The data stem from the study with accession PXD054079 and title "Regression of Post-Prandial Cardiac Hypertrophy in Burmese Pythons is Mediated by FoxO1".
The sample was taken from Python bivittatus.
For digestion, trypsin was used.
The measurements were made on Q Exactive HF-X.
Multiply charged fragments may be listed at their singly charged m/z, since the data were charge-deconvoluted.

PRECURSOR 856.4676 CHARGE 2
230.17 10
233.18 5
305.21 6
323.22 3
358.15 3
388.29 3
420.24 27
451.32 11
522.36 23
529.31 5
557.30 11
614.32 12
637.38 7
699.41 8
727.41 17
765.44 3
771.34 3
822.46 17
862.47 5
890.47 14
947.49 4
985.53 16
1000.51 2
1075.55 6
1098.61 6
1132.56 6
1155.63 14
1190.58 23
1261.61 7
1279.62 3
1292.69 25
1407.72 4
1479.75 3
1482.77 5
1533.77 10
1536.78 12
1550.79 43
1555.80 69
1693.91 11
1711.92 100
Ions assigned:
mz,ion
451.32,y1
522.36,y2
637.38,y3
765.44,y4
822.46,y5
985.53,y6
1098.61,y7
1155.63,y8
1292.69,y9
420.24,b1
557.30,b2
614.32,b3
727.41,b4
890.47,b5
947.49,b6
1075.55,b7
1190.58,b8
1261.61,b9
529.31,a2
699.41,a4
862.47,a5
1711.92,precursor
305.21,tag ion
Best candidate: [TMTpro]-N[Deamidated]HGLYGQDAK[TMTpro]
Confidence: 0.99
PTMs: a TMTpro tag on the N-terminus, deamidation on N1 and a TMTpro tag on K10
Elemental formula: C63[13C]14H120N16[15N]4O23
Mass error: +1.2 ppm
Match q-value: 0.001
Organism: Python bivittatus
Order not fixed by the main ion series: none